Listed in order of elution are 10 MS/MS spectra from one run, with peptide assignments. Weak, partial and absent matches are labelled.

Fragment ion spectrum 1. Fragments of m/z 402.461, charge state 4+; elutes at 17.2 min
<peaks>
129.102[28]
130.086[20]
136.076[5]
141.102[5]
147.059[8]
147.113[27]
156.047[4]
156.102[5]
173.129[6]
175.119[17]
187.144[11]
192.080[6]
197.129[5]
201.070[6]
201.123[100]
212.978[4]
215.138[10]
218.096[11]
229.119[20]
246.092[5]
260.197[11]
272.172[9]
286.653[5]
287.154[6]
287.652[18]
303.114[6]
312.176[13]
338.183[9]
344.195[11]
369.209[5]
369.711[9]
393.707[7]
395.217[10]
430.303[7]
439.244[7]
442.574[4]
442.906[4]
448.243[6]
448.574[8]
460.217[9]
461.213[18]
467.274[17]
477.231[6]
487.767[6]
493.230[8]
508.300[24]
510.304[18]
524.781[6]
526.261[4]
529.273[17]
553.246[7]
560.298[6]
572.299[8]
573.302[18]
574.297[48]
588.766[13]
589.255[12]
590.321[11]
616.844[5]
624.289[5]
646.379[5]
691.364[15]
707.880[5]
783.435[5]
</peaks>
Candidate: AC(+71.04)QLAHQHTDAVIK at M+1
Reliability: near certain, 99%
Molecular formula: C68H112N22O21S
Explained intensity: 20%
Observed mass: 1605.815 Da (M+1 peak)
Ions assigned:
<peaks>
129.102[28] [y1-H2O+]
130.086[20] [y1-NH3+]
136.076[5] [unassigned]
141.102[5] [unassigned]
147.059[8] [unassigned]
147.113[27] [y1+]
156.047[4] [unassigned]
156.102[5] [unassigned]
173.129[6] [unassigned]
175.119[17] [unassigned]
187.144[11] [unassigned]
192.080[6] [unassigned]
197.129[5] [unassigned]
201.070[6] [unassigned]
201.123[100] [unassigned]
212.978[4] [unassigned]
215.138[10] [unassigned]
218.096[11] [a2+]
229.119[20] [unassigned]
246.092[5] [b2+]
260.197[11] [y2+]
272.172[9] [unassigned]
286.653[5] [unassigned]
287.154[6] [unassigned]
287.652[18] [unassigned]
303.114[6] [unassigned]
312.176[13] [unassigned]
338.183[9] [unassigned]
344.195[11] [unassigned]
369.209[5] [unassigned]
369.711[9] [unassigned]
393.707[7] [unassigned]
395.217[10] [unassigned]
430.303[7] [y4+]
439.244[7] [unassigned]
442.574[4] [unassigned]
442.906[4] [unassigned]
448.243[6] [unassigned]
448.574[8] [unassigned]
460.217[9] [unassigned]
461.213[18] [unassigned]
467.274[17] [unassigned]
477.231[6] [unassigned]
487.767[6] [unassigned]
493.230[8] [unassigned]
508.300[24] [unassigned]
510.304[18] [unassigned]
524.781[6] [y9++]
526.261[4] [unassigned]
529.273[17] [unassigned]
553.246[7] [unassigned]
560.298[6] [y10++]
572.299[8] [unassigned]
573.302[18] [unassigned]
574.297[48] [unassigned]
588.766[13] [b10++]
589.255[12] [unassigned]
590.321[11] [unassigned]
616.844[5] [y11++]
624.289[5] [b11++]
646.379[5] [y6+]
691.364[15] [unassigned]
707.880[5] [unassigned]
783.435[5] [y7+]
</peaks>

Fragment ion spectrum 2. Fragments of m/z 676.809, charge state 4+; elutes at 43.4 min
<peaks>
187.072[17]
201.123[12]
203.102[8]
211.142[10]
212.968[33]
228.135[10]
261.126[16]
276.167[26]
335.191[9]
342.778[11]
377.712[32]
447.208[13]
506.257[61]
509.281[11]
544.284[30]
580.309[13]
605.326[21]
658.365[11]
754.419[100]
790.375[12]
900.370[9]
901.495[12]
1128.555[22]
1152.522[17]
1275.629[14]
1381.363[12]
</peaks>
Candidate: GEVTEM(+15.99)FSYEESNPKDPAAVTETR at M+1
Reliability: toss-up, 55%
Not ruled out: another sequence or form [toss-up, 45%]
Observed mass: 2703.207 Da (M+1 peak)
Ions assigned:
<peaks>
187.072[17] [b2+]
201.123[12] [unassigned]
203.102[8] [unassigned]
211.142[10] [unassigned]
212.968[33] [unassigned]
228.135[10] [unassigned]
261.126[16] [unassigned]
276.167[26] [y2+]
335.191[9] [unassigned]
342.778[11] [unassigned]
377.712[32] [unassigned]
447.208[13] [unassigned]
506.257[61] [y4+]
509.281[11] [unassigned]
544.284[30] [unassigned]
580.309[13] [int(PKDPAA)]
605.326[21] [y5+]
658.365[11] [unassigned]
754.419[100] [unassigned]
790.375[12] [unassigned]
900.370[9] [unassigned]
901.495[12] [unassigned]
1128.555[22] [unassigned]
1152.522[17] [unassigned]
1275.629[14] [unassigned]
1381.363[12] [unassigned]
</peaks>

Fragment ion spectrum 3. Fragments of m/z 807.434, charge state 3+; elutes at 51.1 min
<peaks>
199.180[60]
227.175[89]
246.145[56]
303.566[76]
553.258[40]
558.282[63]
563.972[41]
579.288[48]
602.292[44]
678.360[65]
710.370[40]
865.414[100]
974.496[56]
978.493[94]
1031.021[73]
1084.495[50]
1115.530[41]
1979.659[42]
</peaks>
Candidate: ATQAHENIIHSSGATGKMILLLN at M+1
Reliability: very likely, 90%
Molecular formula: C104H175N31O33S
Explained intensity: 55%
Observed mass: 2419.280 Da (M+1 peak)
Ions assigned:
<peaks>
199.180[60] [int(II-CO)]
227.175[89] [int(II)]
246.145[56] [y2+]
303.566[76] [unassigned]
553.258[40] [unassigned]
558.282[63] [b10++]
563.972[41] [unassigned]
579.288[48] [unassigned]
602.292[44] [unassigned]
678.360[65] [unassigned]
710.370[40] [unassigned]
865.414[100] [b8+]
974.496[56] [b19++]
978.493[94] [b9+]
1031.021[73] [b20++]
1084.495[50] [unassigned]
1115.530[41] [unassigned]
1979.659[42] [unassigned]
</peaks>

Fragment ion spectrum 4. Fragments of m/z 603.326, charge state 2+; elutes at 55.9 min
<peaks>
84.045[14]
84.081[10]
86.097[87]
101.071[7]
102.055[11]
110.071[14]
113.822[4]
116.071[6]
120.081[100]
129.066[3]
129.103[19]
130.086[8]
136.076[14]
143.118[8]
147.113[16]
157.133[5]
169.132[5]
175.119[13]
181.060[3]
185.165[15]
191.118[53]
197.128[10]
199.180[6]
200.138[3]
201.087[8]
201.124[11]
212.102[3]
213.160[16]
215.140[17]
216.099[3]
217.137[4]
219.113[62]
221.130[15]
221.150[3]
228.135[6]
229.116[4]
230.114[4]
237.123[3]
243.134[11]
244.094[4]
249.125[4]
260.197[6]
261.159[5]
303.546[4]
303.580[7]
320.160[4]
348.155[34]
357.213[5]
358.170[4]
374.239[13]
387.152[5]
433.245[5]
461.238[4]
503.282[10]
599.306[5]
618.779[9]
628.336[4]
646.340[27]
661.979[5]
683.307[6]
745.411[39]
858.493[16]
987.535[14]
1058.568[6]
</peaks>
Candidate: FAEIVE(+14.02)ENLK
Reliability: very likely, 85%
Not ruled out: another sequence or form [long shot, 15%]
Molecular formula: C55H88N12O18
Explained intensity: 76%
Observed mass: 1204.637 Da
Ions assigned:
<peaks>
84.045[14] [E-H2O immonium]
84.081[10] [K-NH3 immonium]
86.097[87] [L/I immonium]
101.071[7] [unassigned]
102.055[11] [E immonium]
110.071[14] [unassigned]
113.822[4] [unassigned]
116.071[6] [unassigned]
120.081[100] [F immonium]
129.066[3] [unassigned]
129.103[19] [y1-H2O+]
130.086[8] [y1-NH3+]
136.076[14] [unassigned]
143.118[8] [unassigned]
147.113[16] [y1+]
157.133[5] [unassigned]
169.132[5] [unassigned]
175.119[13] [unassigned]
181.060[3] [unassigned]
185.165[15] [int(IV-CO)]
191.118[53] [a2+]
197.128[10] [unassigned]
199.180[6] [unassigned]
200.138[3] [int(NL-CO)]
201.087[8] [int(AE)]
201.124[11] [unassigned]
212.102[3] [unassigned]
213.160[16] [int(IV)]
215.140[17] [int(EI-CO)]
216.099[3] [int(EN-CO)]
217.137[4] [unassigned]
219.113[62] [b2+]
221.130[15] [unassigned]
221.150[3] [unassigned]
228.135[6] [int(NL)]
229.116[4] [unassigned]
230.114[4] [unassigned]
237.123[3] [unassigned]
243.134[11] [int(EI)]
244.094[4] [int(EN)]
249.125[4] [unassigned]
260.197[6] [y2+]
261.159[5] [unassigned]
303.546[4] [unassigned]
303.580[7] [unassigned]
320.160[4] [a3+]
348.155[34] [b3+]
357.213[5] [y3-NH3+]
358.170[4] [unassigned]
374.239[13] [y3+]
387.152[5] [int(E(+14.02)EN)]
433.245[5] [a4+]
461.238[4] [b4+]
503.282[10] [y4+]
599.306[5] [unassigned]
618.779[9] [unassigned]
628.336[4] [unassigned]
646.340[27] [y5+]
661.979[5] [unassigned]
683.307[6] [unassigned]
745.411[39] [y6+]
858.493[16] [y7+]
987.535[14] [y8+]
1058.568[6] [y9+]
</peaks>

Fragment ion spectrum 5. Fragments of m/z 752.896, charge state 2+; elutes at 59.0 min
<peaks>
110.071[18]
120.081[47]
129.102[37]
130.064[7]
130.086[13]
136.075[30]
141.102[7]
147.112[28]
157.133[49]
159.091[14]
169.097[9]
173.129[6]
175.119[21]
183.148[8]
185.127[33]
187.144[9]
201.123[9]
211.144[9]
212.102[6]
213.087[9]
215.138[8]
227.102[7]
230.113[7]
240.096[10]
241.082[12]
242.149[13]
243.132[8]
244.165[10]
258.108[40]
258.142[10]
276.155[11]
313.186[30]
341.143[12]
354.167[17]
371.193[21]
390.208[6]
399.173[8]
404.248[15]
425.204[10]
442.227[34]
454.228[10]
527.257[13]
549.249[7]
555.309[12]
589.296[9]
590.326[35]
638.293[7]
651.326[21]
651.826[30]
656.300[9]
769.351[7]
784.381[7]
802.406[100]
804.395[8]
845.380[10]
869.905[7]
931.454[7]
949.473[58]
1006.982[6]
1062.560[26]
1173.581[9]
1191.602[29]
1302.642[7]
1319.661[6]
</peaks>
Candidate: ALQELFPDWKEK at M+1
Reliability: near certain, 99%
Molecular formula: C71H106N16O20
Explained intensity: 74%
Observed mass: 1503.777 Da (M+1 peak)
Ions assigned:
<peaks>
110.071[18] [unassigned]
120.081[47] [F immonium]
129.102[37] [y1-H2O+]
130.064[7] [unassigned]
130.086[13] [y1-NH3+]
136.075[30] [unassigned]
141.102[7] [unassigned]
147.112[28] [y1+]
157.133[49] [a2+]
159.091[14] [W immonium]
169.097[9] [unassigned]
173.129[6] [unassigned]
175.119[21] [unassigned]
183.148[8] [unassigned]
185.127[33] [b2+]
187.144[9] [unassigned]
201.123[9] [unassigned]
211.144[9] [unassigned]
212.102[6] [unassigned]
213.087[9] [int(PD)]
215.138[8] [int(EL-CO)]
227.102[7] [unassigned]
230.113[7] [int(QE-CO)]
240.096[10] [int(QE-H2O)]
241.082[12] [unassigned]
242.149[13] [int(LQ)]
243.132[8] [int(EL)]
244.165[10] [unassigned]
258.108[40] [int(QE)]
258.142[10] [y2-H2O+]
276.155[11] [y2+]
313.186[30] [b3+]
341.143[12] [unassigned]
354.167[17] [unassigned]
371.193[21] [int(LQE)]
390.208[6] [unassigned]
399.173[8] [unassigned]
404.248[15] [y3+]
425.204[10] [b4-NH3+]
442.227[34] [b4+]
454.228[10] [unassigned]
527.257[13] [int(PDWK)]
549.249[7] [unassigned]
555.309[12] [b5+]
589.296[9] [unassigned]
590.326[35] [y4+]
638.293[7] [unassigned]
651.326[21] [y10-H2O++]
651.826[30] [y10-NH3++]
656.300[9] [int(PDWKE)]
769.351[7] [unassigned]
784.381[7] [unassigned]
802.406[100] [y6+]
804.395[8] [unassigned]
845.380[10] [unassigned]
869.905[7] [unassigned]
931.454[7] [y7-H2O+]
949.473[58] [y7+]
1006.982[6] [unassigned]
1062.560[26] [y8+]
1173.581[9] [y9-H2O+]
1191.602[29] [y9+]
1302.642[7] [y10-NH3+]
1319.661[6] [y10+]
</peaks>

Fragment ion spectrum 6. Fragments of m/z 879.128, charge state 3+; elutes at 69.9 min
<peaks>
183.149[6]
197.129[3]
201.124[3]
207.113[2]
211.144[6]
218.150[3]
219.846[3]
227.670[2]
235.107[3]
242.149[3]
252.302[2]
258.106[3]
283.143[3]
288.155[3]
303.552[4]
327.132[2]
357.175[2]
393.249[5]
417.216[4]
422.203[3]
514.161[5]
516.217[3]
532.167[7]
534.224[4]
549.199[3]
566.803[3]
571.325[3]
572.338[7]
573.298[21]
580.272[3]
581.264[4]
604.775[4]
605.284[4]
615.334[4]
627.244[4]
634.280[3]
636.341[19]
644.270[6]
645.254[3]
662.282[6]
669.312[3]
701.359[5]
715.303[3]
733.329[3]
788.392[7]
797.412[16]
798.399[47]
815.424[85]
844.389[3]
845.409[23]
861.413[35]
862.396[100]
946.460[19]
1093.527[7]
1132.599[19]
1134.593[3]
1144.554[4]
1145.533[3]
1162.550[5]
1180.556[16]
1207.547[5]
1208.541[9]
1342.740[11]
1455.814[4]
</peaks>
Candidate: VGEALVSHPE(+14.02)VPLISFTGSQPTAER
Reliability: long shot, 35%
Not ruled out: another sequence or form [likely, 65%]
Observed mass: 2634.362 Da
Ions assigned:
<peaks>
183.149[6] [unassigned]
197.129[3] [unassigned]
201.124[3] [unassigned]
207.113[2] [unassigned]
211.144[6] [unassigned]
218.150[3] [unassigned]
219.846[3] [unassigned]
227.670[2] [unassigned]
235.107[3] [unassigned]
242.149[3] [unassigned]
252.302[2] [unassigned]
258.106[3] [int(GEA)]
283.143[3] [unassigned]
288.155[3] [unassigned]
303.552[4] [unassigned]
327.132[2] [unassigned]
357.175[2] [b4+]
393.249[5] [unassigned]
417.216[4] [unassigned]
422.203[3] [unassigned]
514.161[5] [unassigned]
516.217[3] [unassigned]
532.167[7] [unassigned]
534.224[4] [unassigned]
549.199[3] [unassigned]
566.803[3] [b11++]
571.325[3] [unassigned]
572.338[7] [unassigned]
573.298[21] [y5+]
580.272[3] [unassigned]
581.264[4] [unassigned]
604.775[4] [unassigned]
605.284[4] [unassigned]
615.334[4] [b12++]
627.244[4] [unassigned]
634.280[3] [unassigned]
636.341[19] [unassigned]
644.270[6] [unassigned]
645.254[3] [unassigned]
662.282[6] [unassigned]
669.312[3] [unassigned]
701.359[5] [y6+]
715.303[3] [unassigned]
733.329[3] [unassigned]
788.392[7] [y7+]
797.412[16] [unassigned]
798.399[47] [unassigned]
815.424[85] [unassigned]
844.389[3] [unassigned]
845.409[23] [y8+]
861.413[35] [unassigned]
862.396[100] [unassigned]
946.460[19] [y9+]
1093.527[7] [y10+]
1132.599[19] [b11+]
1134.593[3] [unassigned]
1144.554[4] [unassigned]
1145.533[3] [unassigned]
1162.550[5] [y11-H2O+]
1180.556[16] [y11+]
1207.547[5] [unassigned]
1208.541[9] [unassigned]
1342.740[11] [b13+]
1455.814[4] [b14+]
</peaks>

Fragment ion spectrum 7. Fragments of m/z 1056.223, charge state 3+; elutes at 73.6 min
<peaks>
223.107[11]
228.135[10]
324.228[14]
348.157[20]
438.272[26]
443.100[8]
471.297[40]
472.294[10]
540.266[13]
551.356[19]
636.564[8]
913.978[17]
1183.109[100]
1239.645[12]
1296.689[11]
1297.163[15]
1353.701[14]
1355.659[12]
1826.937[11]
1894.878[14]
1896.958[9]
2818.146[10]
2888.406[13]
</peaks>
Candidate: SYPILNIPEELAPVATDKYLGGTHDPVQK at M+1
Reliability: toss-up, 40%
Not ruled out: SYPILN(+0.98)IPEELAPVATDKYLGGTHDPVQK [long shot, 20%]; another sequence or form [toss-up, 40%]
Either deamidation, or the instrument picked a heavier isotope.
Observed mass: 3165.647 Da (M+1 peak)
Ions assigned (first sequence):
<peaks>
223.107[11] [a2+]
228.135[10] [int(LN)]
324.228[14] [int(PIL)]
348.157[20] [b3+]
438.272[26] [int(PILN)]
443.100[8] [unassigned]
471.297[40] [y4+]
472.294[10] [unassigned]
540.266[13] [int(PEELA)]
551.356[19] [int(PILNI)]
636.564[8] [unassigned]
913.978[17] [unassigned]
1183.109[100] [y22++]
1239.645[12] [y23++]
1296.689[11] [y24++]
1297.163[15] [unassigned]
1353.701[14] [unassigned]
1355.659[12] [unassigned]
1826.937[11] [unassigned]
1894.878[14] [unassigned]
1896.958[9] [y18+]
2818.146[10] [unassigned]
2888.406[13] [unassigned]
</peaks>

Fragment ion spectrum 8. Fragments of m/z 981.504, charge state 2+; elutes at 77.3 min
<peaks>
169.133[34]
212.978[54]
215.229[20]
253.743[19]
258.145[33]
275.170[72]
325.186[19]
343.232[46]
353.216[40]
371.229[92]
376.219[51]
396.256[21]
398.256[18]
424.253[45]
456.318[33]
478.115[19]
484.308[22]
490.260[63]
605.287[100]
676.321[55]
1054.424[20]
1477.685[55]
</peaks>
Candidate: EKLLM(+15.99)AAREGQQSFHLS at M+1
Reliability: toss-up, 55%
Not ruled out: another sequence or form [toss-up, 45%]
Observed mass: 1960.993 Da (M+1 peak)
Ions assigned:
<peaks>
169.133[34] [unassigned]
212.978[54] [unassigned]
215.229[20] [unassigned]
253.743[19] [unassigned]
258.145[33] [b2+]
275.170[72] [unassigned]
325.186[19] [unassigned]
343.232[46] [a3+]
353.216[40] [b3-H2O+]
371.229[92] [b3+]
376.219[51] [unassigned]
396.256[21] [unassigned]
398.256[18] [unassigned]
424.253[45] [unassigned]
456.318[33] [a4+]
478.115[19] [unassigned]
484.308[22] [b4+]
490.260[63] [unassigned]
605.287[100] [unassigned]
676.321[55] [unassigned]
1054.424[20] [unassigned]
1477.685[55] [y13+]
</peaks>

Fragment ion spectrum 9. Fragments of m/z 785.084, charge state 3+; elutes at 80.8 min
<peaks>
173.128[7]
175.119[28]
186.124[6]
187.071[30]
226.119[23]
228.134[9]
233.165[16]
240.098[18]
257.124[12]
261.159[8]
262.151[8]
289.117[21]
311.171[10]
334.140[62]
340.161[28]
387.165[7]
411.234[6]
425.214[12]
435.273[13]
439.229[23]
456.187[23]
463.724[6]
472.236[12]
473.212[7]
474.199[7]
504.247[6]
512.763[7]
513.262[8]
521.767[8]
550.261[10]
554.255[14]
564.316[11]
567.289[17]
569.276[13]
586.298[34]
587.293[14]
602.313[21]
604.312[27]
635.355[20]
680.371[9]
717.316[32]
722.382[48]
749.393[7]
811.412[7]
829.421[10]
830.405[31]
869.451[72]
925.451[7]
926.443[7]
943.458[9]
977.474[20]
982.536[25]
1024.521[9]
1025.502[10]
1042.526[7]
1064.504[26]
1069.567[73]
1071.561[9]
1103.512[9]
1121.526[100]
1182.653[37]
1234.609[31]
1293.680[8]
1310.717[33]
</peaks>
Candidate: QQFSLPQNVQLSLFSAEFLR at M+1
Reliability: near certain, 99%
Molecular formula: C108H166N28O31
Explained intensity: 54%
Observed mass: 2352.230 Da (M+1 peak)
Ions assigned:
<peaks>
173.128[7] [unassigned]
175.119[28] [y1+]
186.124[6] [unassigned]
187.071[30] [unassigned]
226.119[23] [int(PQ)]
228.134[9] [int(VQ)]
233.165[16] [int(LF-CO)]
240.098[18] [b2-NH3+]
257.124[12] [b2+]
261.159[8] [int(LF)]
262.151[8] [unassigned]
289.117[21] [unassigned]
311.171[10] [unassigned]
334.140[62] [unassigned]
340.161[28] [int(PQN)]
387.165[7] [b3-NH3+]
411.234[6] [unassigned]
425.214[12] [unassigned]
435.273[13] [y3+]
439.229[23] [int(PQNV)]
456.187[23] [unassigned]
463.724[6] [unassigned]
472.236[12] [unassigned]
473.212[7] [b4-H2O+]
474.199[7] [b4-NH3+]
504.247[6] [unassigned]
512.763[7] [unassigned]
513.262[8] [unassigned]
521.767[8] [unassigned]
550.261[10] [unassigned]
554.255[14] [unassigned]
564.316[11] [y4+]
567.289[17] [int(PQNVQ)]
569.276[13] [unassigned]
586.298[34] [b5-H2O+]
587.293[14] [unassigned]
602.313[21] [unassigned]
604.312[27] [b5+]
635.355[20] [y5+]
680.371[9] [int(PQNVQL)]
717.316[32] [unassigned]
722.382[48] [y6+]
749.393[7] [unassigned]
811.412[7] [b7-H2O+]
829.421[10] [b7+]
830.405[31] [unassigned]
869.451[72] [y7+]
925.451[7] [b8-H2O+]
926.443[7] [b8-NH3+]
943.458[9] [b8+]
977.474[20] [unassigned]
982.536[25] [y8+]
1024.521[9] [b9-H2O+]
1025.502[10] [b9-NH3+]
1042.526[7] [b9+]
1064.504[26] [unassigned]
1069.567[73] [y9+]
1071.561[9] [unassigned]
1103.512[9] [unassigned]
1121.526[100] [unassigned]
1182.653[37] [y10+]
1234.609[31] [unassigned]
1293.680[8] [y11-NH3+]
1310.717[33] [y11+]
</peaks>

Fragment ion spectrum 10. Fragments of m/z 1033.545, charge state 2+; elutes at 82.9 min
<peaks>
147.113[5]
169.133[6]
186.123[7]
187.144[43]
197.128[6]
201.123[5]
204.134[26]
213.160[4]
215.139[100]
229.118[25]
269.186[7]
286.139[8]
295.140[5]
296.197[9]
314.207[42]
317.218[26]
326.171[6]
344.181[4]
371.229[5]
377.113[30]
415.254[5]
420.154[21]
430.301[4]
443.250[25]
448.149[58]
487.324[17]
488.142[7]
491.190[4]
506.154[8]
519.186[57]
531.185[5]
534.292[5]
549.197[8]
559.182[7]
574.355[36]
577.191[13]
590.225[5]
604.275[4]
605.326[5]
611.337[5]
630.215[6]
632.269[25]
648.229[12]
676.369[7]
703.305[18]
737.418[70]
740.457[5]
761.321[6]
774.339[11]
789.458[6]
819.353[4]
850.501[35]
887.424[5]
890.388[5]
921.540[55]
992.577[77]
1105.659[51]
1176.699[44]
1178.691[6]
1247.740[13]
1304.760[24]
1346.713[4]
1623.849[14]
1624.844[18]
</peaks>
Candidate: TLVEPAC(+47.98)GAALAAIYSGLLGK
Reliability: very likely, 90%
Molecular formula: C91H152N22O30S
Explained intensity: 81%
Observed mass: 2065.075 Da
Ions assigned:
<peaks>
147.113[5] [y1+]
169.133[6] [unassigned]
186.123[7] [y2-H2O+]
187.144[43] [a2+]
197.128[6] [b2-H2O+]
201.123[5] [int(VE-CO)]
204.134[26] [y2+]
213.160[4] [int(LV)]
215.139[100] [b2+]
229.118[25] [int(VE)]
269.186[7] [unassigned]
286.139[8] [unassigned]
295.140[5] [unassigned]
296.197[9] [b3-H2O+]
314.207[42] [b3+]
317.218[26] [y3+]
326.171[6] [int(VEP)]
344.181[4] [unassigned]
371.229[5] [int(SGLL)]
377.113[30] [int(PAC(+47.98)G)]
415.254[5] [a4+]
420.154[21] [unassigned]
430.301[4] [y4+]
443.250[25] [b4+]
448.149[58] [int(PAC(+47.98)GA)]
487.324[17] [y5+]
488.142[7] [unassigned]
491.190[4] [unassigned]
506.154[8] [unassigned]
519.186[57] [int(PAC(+47.98)GAA)]
531.185[5] [unassigned]
534.292[5] [unassigned]
549.197[8] [unassigned]
559.182[7] [unassigned]
574.355[36] [y6+]
577.191[13] [unassigned]
590.225[5] [unassigned]
604.275[4] [unassigned]
605.326[5] [unassigned]
611.337[5] [b6+]
630.215[6] [unassigned]
632.269[25] [unassigned]
648.229[12] [unassigned]
676.369[7] [unassigned]
703.305[18] [unassigned]
737.418[70] [y7+]
740.457[5] [unassigned]
761.321[6] [unassigned]
774.339[11] [unassigned]
789.458[6] [unassigned]
819.353[4] [b8+]
850.501[35] [y8+]
887.424[5] [unassigned]
890.388[5] [b9+]
921.540[55] [y9+]
992.577[77] [y10+]
1105.659[51] [y11+]
1176.699[44] [y12+]
1178.691[6] [unassigned]
1247.740[13] [y13+]
1304.760[24] [y14+]
1346.713[4] [unassigned]
1623.849[14] [y17+]
1624.844[18] [y17+ M+1]
</peaks>

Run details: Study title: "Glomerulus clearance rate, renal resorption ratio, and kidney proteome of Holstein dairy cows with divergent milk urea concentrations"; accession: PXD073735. The material is from Bos taurus. Recorded for this sample: strain: German Holstein; material: kidney cortex and medulla; medium: total mixed ration, 15% crude protein. The sample was digested using trypsin. The instrument was Q Exactive HF.